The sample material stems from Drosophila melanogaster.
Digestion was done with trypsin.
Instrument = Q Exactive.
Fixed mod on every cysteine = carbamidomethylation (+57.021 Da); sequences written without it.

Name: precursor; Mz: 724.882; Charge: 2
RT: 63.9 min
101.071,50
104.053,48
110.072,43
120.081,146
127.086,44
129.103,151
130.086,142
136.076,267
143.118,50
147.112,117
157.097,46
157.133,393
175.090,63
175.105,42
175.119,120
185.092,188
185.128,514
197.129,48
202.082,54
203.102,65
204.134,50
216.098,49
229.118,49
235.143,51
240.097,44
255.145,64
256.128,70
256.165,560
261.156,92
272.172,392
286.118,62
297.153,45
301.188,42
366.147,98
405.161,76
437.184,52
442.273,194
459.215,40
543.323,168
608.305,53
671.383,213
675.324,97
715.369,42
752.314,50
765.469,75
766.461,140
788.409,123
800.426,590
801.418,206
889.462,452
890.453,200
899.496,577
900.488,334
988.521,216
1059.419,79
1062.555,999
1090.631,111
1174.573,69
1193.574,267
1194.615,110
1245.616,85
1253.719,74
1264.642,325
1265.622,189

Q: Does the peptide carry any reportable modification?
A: No reportable modification.

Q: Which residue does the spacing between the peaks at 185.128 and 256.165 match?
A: Gap of 71.037 observed, consistent with residue mass 71.037 for alanine (A).

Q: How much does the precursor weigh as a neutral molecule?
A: 1447.749 Da, which is the difference m/z − 1.00728 multiplied by 2.

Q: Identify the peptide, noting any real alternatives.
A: AIAMYVEQTGLPR
Confidence: confident, 99%

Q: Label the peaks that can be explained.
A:
m/z 101.071: imm Q
m/z 104.053: imm M
m/z 136.076: imm Y
m/z 157.133: a2
m/z 175.119: y1
m/z 185.128: b2
m/z 229.118: int(VE)
m/z 255.145: y2-NH3
m/z 256.165: b3
m/z 272.172: y2
m/z 366.147: int(AMY)
m/z 442.273: y4
m/z 543.323: y5
m/z 671.383: y6
m/z 800.426: y7
m/z 899.496: y8
m/z 1062.555: y9
m/z 1264.642: y11

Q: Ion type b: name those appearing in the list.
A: b2 and b3.

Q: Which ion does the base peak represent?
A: Peak at m/z 1062.555, assigned y9: the last 9 residues (YVEQTGLPR), charge 1+.

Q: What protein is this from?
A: Pyruvate kinase (Pykl1, Q9VD23), residues 26 to 38; the same sequence is also encoded elsewhere (other genes: 1).